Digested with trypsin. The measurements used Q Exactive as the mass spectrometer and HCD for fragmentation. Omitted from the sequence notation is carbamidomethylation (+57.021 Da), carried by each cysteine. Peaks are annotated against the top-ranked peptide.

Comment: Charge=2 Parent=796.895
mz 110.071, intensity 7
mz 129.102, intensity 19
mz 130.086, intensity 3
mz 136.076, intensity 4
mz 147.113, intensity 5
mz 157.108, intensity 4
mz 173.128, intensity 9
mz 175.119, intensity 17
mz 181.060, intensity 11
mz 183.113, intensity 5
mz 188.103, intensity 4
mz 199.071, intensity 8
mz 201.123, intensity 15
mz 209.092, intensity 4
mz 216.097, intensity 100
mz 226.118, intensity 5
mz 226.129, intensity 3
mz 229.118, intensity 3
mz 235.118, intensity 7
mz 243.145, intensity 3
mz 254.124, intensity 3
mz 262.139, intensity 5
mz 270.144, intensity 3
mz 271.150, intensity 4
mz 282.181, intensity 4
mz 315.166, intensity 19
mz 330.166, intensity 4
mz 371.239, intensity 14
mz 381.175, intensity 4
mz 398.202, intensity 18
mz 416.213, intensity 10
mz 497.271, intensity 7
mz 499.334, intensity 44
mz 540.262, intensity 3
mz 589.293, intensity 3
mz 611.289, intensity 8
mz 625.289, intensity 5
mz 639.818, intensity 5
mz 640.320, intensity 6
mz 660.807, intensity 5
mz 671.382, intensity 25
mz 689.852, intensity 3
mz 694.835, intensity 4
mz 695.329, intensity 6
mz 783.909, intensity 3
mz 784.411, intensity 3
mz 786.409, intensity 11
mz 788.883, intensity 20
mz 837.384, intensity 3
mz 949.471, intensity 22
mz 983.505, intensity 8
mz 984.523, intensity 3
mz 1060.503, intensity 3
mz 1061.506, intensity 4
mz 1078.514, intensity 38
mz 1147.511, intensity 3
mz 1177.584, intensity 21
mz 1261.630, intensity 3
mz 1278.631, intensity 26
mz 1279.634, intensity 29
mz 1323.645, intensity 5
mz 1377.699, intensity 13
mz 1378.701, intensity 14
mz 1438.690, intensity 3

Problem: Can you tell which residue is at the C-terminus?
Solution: R, arginine.

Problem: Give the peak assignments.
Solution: [(175.119, "y1"), (371.239, "y3"), (499.334, "y4"), (671.382, "y6"), (786.409, "y7"), (949.471, "y8"), (1078.514, "y9"), (1177.584, "y10"), (589.293, "y10^2"), (1278.631, "y11"), (639.818, "y11^2"), (1377.699, "y12"), (216.097, "b2"), (315.166, "b3"), (416.213, "b4"), (157.108, "y1-H2O"), (1060.503, "y9-H2O"), (199.071, "b2-NH3"), (398.202, "b4-H2O"), (497.271, "b5-H2O"), (188.103, "a2"), (173.128, "internal VT-CO"), (183.113, "internal VT-H2O"), (201.123, "internal VT"), (229.118, "internal VE"), (330.166, "internal TVE"), (136.076, "immonium Y"), (640.320, "y11^2 isotope"), (1061.506, "y9-H2O isotope"), (1279.634, "y11 isotope"), (1378.701, "y12 isotope")]

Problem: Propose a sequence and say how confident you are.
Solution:
* SQVTVEYDGDKPVR, 90%

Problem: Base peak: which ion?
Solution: Peak m/z 216.097 -> b2: the first 2 residues (SQ), charge 1+.